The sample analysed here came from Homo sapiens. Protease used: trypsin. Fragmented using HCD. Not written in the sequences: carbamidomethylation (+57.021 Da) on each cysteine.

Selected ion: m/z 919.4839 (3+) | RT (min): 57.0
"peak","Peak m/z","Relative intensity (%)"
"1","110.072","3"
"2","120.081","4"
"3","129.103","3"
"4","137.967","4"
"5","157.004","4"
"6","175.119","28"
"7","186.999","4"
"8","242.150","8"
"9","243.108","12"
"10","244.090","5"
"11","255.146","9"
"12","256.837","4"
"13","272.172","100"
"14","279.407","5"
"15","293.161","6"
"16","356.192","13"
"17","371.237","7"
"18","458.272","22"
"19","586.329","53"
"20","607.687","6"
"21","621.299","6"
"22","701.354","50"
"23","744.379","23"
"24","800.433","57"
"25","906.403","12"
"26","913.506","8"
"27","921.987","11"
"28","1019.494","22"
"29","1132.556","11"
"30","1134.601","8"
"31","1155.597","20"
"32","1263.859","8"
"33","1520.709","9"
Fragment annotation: imm. H 110.072; y1 175.119; internal IQ 242.150; internal QN 243.108; internal DQ 244.090; y2-NH3 255.146; y2 272.172; internal IQN 356.192; y3 371.237; y4 458.272; y5 586.329; y6 701.354; b14²⁺ 744.379; y7 800.433; b9 906.403; y8 913.506; b17²⁺ 921.987; b10 1019.494; b11 1132.556; y10 1155.597
Hits:
1) DGLNSPNHAIIQNLINQLVDQSVPR at M+1 (prob. 90%)
Matched intensity: 87%
Species: Homo sapiens
Precursor neutral mass: 2755.430 Da (M+1 peak)
Order taken from the database: D1-A9, Q12-L14, N16-Q17